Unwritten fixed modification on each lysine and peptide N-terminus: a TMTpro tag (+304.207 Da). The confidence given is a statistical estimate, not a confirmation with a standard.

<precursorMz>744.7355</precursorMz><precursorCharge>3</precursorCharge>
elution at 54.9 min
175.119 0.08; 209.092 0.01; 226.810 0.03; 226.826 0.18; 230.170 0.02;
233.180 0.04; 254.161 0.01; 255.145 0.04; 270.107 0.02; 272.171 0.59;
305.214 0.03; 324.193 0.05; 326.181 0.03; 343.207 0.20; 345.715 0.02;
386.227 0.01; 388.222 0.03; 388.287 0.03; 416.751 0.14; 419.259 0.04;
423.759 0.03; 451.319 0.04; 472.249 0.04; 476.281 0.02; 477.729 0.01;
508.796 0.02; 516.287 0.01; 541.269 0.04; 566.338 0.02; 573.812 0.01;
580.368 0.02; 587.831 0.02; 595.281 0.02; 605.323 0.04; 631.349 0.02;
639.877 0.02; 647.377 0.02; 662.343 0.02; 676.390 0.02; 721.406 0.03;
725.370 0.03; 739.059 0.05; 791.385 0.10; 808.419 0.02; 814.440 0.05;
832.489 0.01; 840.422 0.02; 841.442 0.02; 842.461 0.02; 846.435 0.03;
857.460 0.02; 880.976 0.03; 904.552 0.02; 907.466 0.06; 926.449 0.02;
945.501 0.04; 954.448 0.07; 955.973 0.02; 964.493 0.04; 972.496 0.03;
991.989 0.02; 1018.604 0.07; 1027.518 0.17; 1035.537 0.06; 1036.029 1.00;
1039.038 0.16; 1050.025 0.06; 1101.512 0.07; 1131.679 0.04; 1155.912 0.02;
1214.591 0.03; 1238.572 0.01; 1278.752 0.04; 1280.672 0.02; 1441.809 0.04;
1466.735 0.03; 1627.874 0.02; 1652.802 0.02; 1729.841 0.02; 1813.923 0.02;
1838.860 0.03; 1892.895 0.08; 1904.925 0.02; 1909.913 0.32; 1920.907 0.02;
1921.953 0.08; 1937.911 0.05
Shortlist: {"NGEGEYFINKEPAR": 0.90, "NGEGEYFINKEAPR": 0.10}
The order of two neighbouring residues is in doubt.
Formula: C87[13C]14H156N22[15N]4O30
Monoisotopic mass: 2231.1832 Da
Precursor mass error: +0.7 ppm
Intensity explained: 26%
Cleavages seen: 12 of 13
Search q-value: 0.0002
Protein's organism: Bdellovibrio bacteriovorus
Measured neutral mass: 2231.185 Da
Residues whose order the peaks leave open: P12-A13
Annotated peaks for the first candidate:
343.207  y3+
791.385  b5+
175.119  y1+
1101.512  b7+
954.448  b6+
1018.604  y6+
907.466  y13++
739.059  parent-NH3+++
814.440  y11++
945.501  b11++
472.249  y4+
1131.679  y7+
605.323  b3+
419.259  b1+
1278.752  y8+
1441.809  y9+
305.214  cleaved tag
326.181  y3-NH3+
880.976  b10++
721.406  y9++
1214.591  b8+
476.281  b2+
904.552  y5+
1627.874  y11+
639.877  y8++
662.343  b4+
926.449  a6+
566.338  y7++
1813.923  y13+
676.390  internal-NKE

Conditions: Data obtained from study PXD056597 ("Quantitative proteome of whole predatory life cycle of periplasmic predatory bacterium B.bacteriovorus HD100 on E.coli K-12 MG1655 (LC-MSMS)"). The sample was sourced from Bdellovibrio bacteriovorus HD100. Proteins were cut into peptides with trypsin. Acquisition instrument: Orbitrap Fusion Lumos.